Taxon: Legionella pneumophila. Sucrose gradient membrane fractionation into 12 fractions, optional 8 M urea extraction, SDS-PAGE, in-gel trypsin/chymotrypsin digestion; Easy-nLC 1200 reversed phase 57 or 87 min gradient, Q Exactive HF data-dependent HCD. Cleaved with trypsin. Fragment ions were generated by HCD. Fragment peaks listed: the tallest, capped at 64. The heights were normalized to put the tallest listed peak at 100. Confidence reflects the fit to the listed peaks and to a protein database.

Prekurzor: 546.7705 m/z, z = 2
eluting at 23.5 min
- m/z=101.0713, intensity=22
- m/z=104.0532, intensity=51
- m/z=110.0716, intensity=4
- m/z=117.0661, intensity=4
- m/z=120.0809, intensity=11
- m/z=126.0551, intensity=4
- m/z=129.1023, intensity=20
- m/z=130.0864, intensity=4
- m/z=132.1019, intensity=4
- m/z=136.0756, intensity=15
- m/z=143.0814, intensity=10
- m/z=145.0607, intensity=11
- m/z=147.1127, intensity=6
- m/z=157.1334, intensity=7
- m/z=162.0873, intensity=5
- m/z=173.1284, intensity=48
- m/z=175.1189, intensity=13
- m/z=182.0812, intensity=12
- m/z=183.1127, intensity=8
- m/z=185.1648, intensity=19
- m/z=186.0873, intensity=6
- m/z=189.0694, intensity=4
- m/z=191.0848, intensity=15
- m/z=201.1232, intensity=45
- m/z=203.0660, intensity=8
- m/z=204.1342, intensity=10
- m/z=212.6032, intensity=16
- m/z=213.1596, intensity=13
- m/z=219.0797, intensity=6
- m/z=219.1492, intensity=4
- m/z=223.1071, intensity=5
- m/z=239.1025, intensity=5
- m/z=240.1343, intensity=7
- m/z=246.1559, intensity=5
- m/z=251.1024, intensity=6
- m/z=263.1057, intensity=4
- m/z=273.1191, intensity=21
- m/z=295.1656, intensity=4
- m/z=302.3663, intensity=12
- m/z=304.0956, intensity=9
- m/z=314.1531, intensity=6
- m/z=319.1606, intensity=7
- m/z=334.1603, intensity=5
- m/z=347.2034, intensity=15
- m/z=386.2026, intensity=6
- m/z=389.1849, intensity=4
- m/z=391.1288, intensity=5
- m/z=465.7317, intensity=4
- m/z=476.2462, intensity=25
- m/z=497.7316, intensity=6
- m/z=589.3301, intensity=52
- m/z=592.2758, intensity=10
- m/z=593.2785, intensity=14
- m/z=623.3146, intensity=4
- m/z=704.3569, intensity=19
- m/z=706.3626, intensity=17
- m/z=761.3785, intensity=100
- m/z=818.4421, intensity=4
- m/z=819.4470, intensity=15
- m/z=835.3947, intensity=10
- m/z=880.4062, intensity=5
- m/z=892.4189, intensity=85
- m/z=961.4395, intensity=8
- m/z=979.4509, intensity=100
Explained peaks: y1 175.1189, y2 246.1559, y3 347.2034, y4 476.2462, y5 589.3301, y5^2+ 295.1656, y6 704.3569, y7 761.3785, y8 892.4189, y9 979.4509, b2 201.1232, b4 389.1849, y9-H2O 961.4395, b2-H2O 183.1127, b3-H2O 314.1531, a2 173.1284, MG internal 189.0694, SM-CO internal 191.0848, SM internal 219.0797, MGD internal 304.0956, SMGD internal 391.1288, imm(M) 104.0532
Proposed sequence: ISMGDIETAR, probability 99%
Elemental formula: C44H77N13O17S; Explained intensity: 62%; Neutral mass: 1091.526 Da; Peptide ends: one end was not made by the enzyme